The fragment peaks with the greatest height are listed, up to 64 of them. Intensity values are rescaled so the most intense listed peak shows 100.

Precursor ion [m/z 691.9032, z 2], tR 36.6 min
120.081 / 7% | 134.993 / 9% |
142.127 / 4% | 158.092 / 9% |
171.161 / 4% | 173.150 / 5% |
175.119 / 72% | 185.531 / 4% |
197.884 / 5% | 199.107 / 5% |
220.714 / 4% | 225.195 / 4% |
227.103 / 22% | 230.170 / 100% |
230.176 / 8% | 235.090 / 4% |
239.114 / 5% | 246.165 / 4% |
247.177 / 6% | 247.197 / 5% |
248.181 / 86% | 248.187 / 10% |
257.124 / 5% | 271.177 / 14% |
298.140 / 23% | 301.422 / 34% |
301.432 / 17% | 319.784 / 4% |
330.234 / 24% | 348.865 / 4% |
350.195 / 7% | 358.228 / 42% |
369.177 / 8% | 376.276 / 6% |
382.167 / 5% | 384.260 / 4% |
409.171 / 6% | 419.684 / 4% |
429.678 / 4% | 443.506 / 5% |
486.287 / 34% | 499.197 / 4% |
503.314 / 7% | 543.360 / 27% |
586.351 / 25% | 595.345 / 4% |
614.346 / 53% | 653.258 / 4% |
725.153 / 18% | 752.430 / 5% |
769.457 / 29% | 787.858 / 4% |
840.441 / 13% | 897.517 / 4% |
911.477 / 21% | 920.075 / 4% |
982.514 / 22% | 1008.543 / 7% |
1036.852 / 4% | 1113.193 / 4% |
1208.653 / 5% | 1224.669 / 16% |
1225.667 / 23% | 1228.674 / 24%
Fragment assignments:
- 175.12: y1
- 543.36: y5
- 769.46: y7
- 897.52: y8
- 358.23: b1
- 486.29: b2
- 614.35: b3
- 840.44: b5
- 911.48: b6
- 982.51: b7
- 158.09: y1-NH3
- 271.18: y2-NH3
- 384.26: y3-NH3
- 752.43: y7-NH3
- 1008.54: y9-NH3
- 330.23: a1
- 586.35: a3
- 199.11: internal PE-CO
- 227.10: internal PE
- 257.12: internal QQ
- 298.14: internal PEA
- 369.18: internal PEAA
- 595.35: internal PEAALL
- 230.17: cleaved tag
Candidate: [+229.1629]-QQQPEAALLR
Reliability: almost certain
Mods: a TMT 6/10/11-plex tag on the N-terminus
Elemental formula: C57[13C]4H104N17[15N]O18
Monoisotopic mass: 1381.7881 Da
Precursor error: +2.7 ppm
Bonds covered: 7 of 9
Protein: LON peptidase N-terminal domain and ring finger 2 (Lonrf2, F6ZE64)
Organism: Mus musculus
Precursor neutral mass: 1381.792 Da
Stretches of unproven order: P4-E5

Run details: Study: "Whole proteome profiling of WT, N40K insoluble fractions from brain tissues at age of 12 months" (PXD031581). The origin of the sample is Mus musculus. Experimental condition: run type: fraction series; material: hippocampus; time: 12 months of age; extract: RIPA-insoluble fraction (8 M urea, 2% SDS); tmt mix: wild type and N40K transgenic; fraction: 30. Proteolysis was carried out with trypsin. The measurements used Q Exactive HF as the mass spectrometer and HCD for fragmentation.